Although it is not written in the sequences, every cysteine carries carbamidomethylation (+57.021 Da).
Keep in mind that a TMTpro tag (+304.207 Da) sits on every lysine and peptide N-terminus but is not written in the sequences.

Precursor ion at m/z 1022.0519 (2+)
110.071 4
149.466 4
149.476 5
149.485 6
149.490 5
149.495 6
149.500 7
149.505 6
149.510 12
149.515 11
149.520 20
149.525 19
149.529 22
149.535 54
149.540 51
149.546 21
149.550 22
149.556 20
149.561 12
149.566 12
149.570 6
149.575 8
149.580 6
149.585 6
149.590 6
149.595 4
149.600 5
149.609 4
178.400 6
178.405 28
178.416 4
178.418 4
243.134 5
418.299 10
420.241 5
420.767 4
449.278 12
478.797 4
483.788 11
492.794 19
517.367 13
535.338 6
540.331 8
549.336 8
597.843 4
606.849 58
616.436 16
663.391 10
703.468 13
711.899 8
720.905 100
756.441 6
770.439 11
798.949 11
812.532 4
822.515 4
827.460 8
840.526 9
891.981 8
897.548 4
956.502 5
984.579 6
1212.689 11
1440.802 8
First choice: LVVSHGSIDLDVGGEEL
How sure: secure, 99%
Modified residues: only the fixed ones | Chemical formula: C83[13C]7H148N20[15N]2O31 | Precursor mass error: +1.8 ppm | Share of listed intensity explained: 43% | Bond coverage: 16 of 16 | Neutral mass: 2042.089 Da | Stretches of unproven order: none
Interpreted peaks: 110.071 immonium H; 243.134 y2-H2O; 418.299 b1; 517.367 b2; 540.331 b8-H2O(2+); 549.336 b8(2+); 597.843 b9-H2O(2+); 606.849 b9(2+); 616.436 b3; 663.391 b10(2+); 703.468 b4; 711.899 b11-H2O(2+); 720.905 b11(2+); 770.439 b12(2+); 798.949 b13(2+); 812.532 a5; 822.515 b5-H2O; 827.460 b14(2+); 840.526 b5; 891.981 b15(2+); 897.548 b6; 956.502 b16(2+); 984.579 b7; 1212.689 b9; 1440.802 b11

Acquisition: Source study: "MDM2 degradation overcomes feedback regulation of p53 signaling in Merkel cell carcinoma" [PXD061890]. Sample from Homo sapiens. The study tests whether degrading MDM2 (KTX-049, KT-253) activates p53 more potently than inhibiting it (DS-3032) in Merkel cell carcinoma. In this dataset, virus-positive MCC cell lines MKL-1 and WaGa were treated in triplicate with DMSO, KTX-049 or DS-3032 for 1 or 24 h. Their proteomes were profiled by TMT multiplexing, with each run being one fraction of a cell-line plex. Proteolysis: trypsin. The peptide ions were fragmented by HCD; the mass spectrometer was Orbitrap Fusion Lumos.